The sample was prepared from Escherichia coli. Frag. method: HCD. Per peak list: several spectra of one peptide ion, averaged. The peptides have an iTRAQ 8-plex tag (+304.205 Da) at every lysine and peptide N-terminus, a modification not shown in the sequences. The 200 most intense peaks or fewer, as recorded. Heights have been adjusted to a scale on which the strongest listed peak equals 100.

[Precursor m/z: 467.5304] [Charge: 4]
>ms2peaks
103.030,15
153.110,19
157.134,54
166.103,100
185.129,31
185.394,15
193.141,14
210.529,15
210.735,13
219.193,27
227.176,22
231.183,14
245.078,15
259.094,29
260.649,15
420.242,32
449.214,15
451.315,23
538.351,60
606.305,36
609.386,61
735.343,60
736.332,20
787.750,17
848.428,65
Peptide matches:
#1 DADELLAILASK: 99%
Source protein: Trehalose-6-phosphate hydrolase (treC, P28904)
Order not shown by the fragments: A2-D3, L6-L9
Peak annotations: 451.315 y1, 538.351 y2, 609.386 y3, 420.242 b1, 606.305 b3, 735.343 b4, 848.428 b5, 157.134 internal-LA-CO, 185.129 internal-LA, 227.176 internal-LL, 245.078 internal-DE